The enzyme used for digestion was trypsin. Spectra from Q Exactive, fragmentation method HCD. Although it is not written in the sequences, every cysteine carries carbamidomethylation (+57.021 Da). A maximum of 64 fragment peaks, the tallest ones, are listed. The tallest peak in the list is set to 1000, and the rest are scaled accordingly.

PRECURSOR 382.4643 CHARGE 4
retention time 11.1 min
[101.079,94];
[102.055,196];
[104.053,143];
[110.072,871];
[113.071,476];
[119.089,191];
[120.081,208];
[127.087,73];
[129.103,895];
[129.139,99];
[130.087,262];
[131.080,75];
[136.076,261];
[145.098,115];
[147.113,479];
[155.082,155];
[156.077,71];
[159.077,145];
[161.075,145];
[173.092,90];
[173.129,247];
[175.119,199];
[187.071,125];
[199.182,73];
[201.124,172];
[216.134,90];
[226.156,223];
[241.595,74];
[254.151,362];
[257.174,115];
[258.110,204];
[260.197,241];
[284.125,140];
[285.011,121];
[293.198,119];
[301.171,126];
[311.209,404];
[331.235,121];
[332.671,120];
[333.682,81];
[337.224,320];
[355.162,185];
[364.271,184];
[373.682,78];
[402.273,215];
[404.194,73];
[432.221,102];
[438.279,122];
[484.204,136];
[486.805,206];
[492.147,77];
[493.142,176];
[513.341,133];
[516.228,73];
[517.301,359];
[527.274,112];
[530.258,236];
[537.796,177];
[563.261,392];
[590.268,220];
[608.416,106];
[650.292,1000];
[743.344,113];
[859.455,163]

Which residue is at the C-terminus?
Lysine [K].

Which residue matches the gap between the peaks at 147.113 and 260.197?
The gap comes to 113.084. The residue that fits is leucine or isoleucine (L/I), residue mass 113.084.

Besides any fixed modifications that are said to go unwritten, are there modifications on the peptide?
Modifications to report: none.

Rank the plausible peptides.
PGEAEAPPKHPGVLK
ID confidence: 99%
Lower-ranked matches: none in contention

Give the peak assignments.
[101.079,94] n/a;
[102.055,196] imm. E;
[104.053,143] n/a;
[110.072,871] imm. H;
[113.071,476] n/a;
[119.089,191] n/a;
[120.081,208] n/a;
[127.087,73] a2;
[129.103,895] y1-H2O;
[129.139,99] n/a;
[130.087,262] y1-NH3;
[131.080,75] n/a;
[136.076,261] n/a;
[145.098,115] n/a;
[147.113,479] y1;
[155.082,155] b2;
[156.077,71] n/a;
[159.077,145] n/a;
[161.075,145] n/a;
[173.092,90] n/a;
[173.129,247] n/a;
[175.119,199] n/a;
[187.071,125] n/a;
[199.182,73] n/a;
[201.124,172] n/a;
[216.134,90] n/a;
[226.156,223] n/a;
[241.595,74] n/a;
[254.151,362] internal-PGV;
[257.174,115] y5++;
[258.110,204] internal-GEA;
[260.197,241] y2;
[284.125,140] b3;
[285.011,121] n/a;
[293.198,119] n/a;
[301.171,126] n/a;
[311.209,404] n/a;
[331.235,121] n/a;
[332.671,120] n/a;
[333.682,81] n/a;
[337.224,320] n/a;
[355.162,185] b4;
[364.271,184] n/a;
[373.682,78] n/a;
[402.273,215] n/a;
[404.194,73] n/a;
[432.221,102] n/a;
[438.279,122] y8++;
[484.204,136] b5;
[486.805,206] y9++;
[492.147,77] n/a;
[493.142,176] n/a;
[513.341,133] y5;
[516.228,73] n/a;
[517.301,359] n/a;
[527.274,112] n/a;
[530.258,236] n/a;
[537.796,177] n/a;
[563.261,392] n/a;
[590.268,220] n/a;
[608.416,106] n/a;
[650.292,1000] n/a;
[743.344,113] n/a;
[859.455,163] n/a

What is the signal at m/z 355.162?
The peak at m/z 355.162 is the ion b4, which here means the first 4 residues (PGEA), charge 1+.

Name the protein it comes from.
BAG family molecular chaperone regulator 3 (BAG3, O95817), residues 410 to 424.

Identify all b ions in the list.
b2, b3, b4 and b5.